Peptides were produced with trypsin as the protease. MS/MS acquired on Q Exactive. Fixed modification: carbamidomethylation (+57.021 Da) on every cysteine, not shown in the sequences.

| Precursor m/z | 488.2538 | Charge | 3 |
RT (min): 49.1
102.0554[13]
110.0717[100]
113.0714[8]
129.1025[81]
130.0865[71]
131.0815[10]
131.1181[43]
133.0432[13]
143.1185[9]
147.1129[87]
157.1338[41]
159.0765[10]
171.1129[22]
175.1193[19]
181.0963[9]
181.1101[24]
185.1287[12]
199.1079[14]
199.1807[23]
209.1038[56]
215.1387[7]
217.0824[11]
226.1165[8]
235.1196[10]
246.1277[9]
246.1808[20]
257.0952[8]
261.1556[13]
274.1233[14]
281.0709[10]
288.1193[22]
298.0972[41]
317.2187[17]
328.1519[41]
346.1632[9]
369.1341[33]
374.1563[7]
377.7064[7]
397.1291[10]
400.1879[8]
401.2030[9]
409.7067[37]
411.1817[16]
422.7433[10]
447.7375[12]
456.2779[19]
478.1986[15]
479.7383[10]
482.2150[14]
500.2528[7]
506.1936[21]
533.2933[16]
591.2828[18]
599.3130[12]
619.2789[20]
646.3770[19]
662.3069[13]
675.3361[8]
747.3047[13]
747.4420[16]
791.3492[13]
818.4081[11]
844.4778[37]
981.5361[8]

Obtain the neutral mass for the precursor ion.
Result 1461.740 Da; calc: (m/z − 1.00728) × 3.

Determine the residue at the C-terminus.
Lysine, K.

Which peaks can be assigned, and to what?
y1 +K at 147.1129, y2 +V at 246.1808, y3 +A at 317.2187, y5 +SE at 533.2933, y6 +L at 646.3770, y8 +PT at 844.4778, y8^2 at 422.7433, y9 +H at 981.5361, y12^2 +CHA at 675.3361, b2 +IC at 274.1233, b3 +H at 411.1817, b4 +A at 482.2150, b5 +H at 619.2789, y1-H2O at 129.1025, y1-NH3 at 130.0865, b7-H2O^2 at 400.1879, a2 at 246.1277, a5 at 591.2828, int SEA at 288.1193, int HAH at 346.1632, int CHA at 369.1341, int LSEA at 401.2030, int CHAH at 506.1936, E immonium at 102.0554, H immonium at 110.0717, C(cam) immonium at 133.0432

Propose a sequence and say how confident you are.
ICHAHPTLSEAVK
Est. probability: 99%

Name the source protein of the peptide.
Dihydrolipoyl dehydrogenase (lpdA_2, A0ABR4RDU7), residues 450 to 462.

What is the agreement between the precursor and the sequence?
-0.2 ppm, based on a calculated m/z of 488.2539.

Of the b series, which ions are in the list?
b2, b3, b4 and b5.